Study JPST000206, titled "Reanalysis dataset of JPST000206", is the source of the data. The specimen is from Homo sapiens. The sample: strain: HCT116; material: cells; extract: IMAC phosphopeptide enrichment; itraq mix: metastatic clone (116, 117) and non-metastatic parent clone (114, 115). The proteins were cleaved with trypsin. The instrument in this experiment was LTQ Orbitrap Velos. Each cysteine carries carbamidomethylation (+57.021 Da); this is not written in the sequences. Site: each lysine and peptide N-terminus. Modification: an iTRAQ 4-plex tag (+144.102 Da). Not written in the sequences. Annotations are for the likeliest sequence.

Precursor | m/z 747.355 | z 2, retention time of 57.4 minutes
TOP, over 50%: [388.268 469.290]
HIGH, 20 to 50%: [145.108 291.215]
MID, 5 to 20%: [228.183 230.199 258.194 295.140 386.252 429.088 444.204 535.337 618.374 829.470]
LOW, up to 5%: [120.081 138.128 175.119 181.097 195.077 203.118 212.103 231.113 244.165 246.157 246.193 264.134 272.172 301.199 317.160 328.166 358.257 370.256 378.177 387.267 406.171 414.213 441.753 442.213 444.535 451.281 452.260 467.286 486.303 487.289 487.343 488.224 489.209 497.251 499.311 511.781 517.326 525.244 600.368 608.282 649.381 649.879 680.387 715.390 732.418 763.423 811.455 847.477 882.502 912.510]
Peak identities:
y(1) +K: 291.215
y(2) +P: 388.268
y(3) +F: 535.337
b(1) +L: 258.194
b(2) +Q: 386.252
y(2)-H2O: 370.256
y(3)-H2O: 517.326
y(4)-H3PO4: 618.374
y(5)-H3PO4: 732.418
y(6)-H3PO4: 829.470
b(3)-H3PO4: 469.290
b(5)-H3PO4: 680.387
a(1): 230.199
a(2): 358.257
int PN: 212.103
imm(F): 120.081
tag ion: 145.108
Putative peptide: LQT(+79.97)PNT(+79.97)FPK (confidence 99%)
PTMs: phosphorylation on T3 and phosphorylation on T6; Monoisotopic mass: 1492.6972 Da; Cleavages seen: 5 of 8; Taxon: Homo sapiens; Neutral mass: 1492.695 Da